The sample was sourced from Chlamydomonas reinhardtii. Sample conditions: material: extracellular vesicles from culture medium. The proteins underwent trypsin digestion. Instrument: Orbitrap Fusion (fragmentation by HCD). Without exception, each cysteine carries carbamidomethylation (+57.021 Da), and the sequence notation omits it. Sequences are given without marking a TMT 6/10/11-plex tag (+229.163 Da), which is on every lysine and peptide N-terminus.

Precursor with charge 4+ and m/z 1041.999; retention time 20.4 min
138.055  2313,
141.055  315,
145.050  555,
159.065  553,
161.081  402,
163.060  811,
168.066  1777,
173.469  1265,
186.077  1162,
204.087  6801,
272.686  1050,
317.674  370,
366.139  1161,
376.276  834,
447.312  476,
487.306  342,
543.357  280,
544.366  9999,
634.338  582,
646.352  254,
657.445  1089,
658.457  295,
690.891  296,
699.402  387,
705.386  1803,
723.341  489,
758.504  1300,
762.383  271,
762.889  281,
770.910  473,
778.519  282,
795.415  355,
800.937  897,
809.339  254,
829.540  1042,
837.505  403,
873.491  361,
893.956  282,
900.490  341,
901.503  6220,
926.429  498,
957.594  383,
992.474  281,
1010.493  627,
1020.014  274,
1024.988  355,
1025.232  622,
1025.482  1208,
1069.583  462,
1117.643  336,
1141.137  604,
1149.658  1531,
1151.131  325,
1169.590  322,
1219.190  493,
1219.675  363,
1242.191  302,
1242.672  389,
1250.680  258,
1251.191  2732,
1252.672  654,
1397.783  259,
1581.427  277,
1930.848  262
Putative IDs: {"SGIM(ox)APVPAN(HexNAc6Hex4)GTQATLPAK": 0.90}
PTMs: oxidation on M4 and an N-glycan of composition HexNAc6Hex4 on N10
Molecular formula: C167[13C]8H292N30[15N]2O80S
Monoisotopic mass: 4163.9694 Da
Share of listed intensity explained: 71%
Backbone bonds with an ion: 12 of 18
Organism: Chlamydomonas reinhardtii
Observed mass: 4163.967 Da
Annotation: y1 +K = 376.276, y2 +A = 447.312, y3 +P = 544.366, y3++ = 272.686, y4 +L = 657.445, y5 +T = 758.504, y6 +A = 829.540, y7 +Q = 957.594, y12 = 1397.783, y12++ = 699.402, b3 +SGI = 487.306, b4 +M(ox) = 634.338, b5 +A = 705.386, b7 +PV = 901.503, b9 +PA = 1069.583, y12-NH3++ = 690.891, b7-CH4SO = 837.505, HexNAc fragment = 138.055, HexNAc-2H2O = 168.066, HexNAc-H2O = 186.077, HexNAc = 204.087, HexHexNAc = 366.139, Y0++ = 1149.658, Y1++ = 1251.191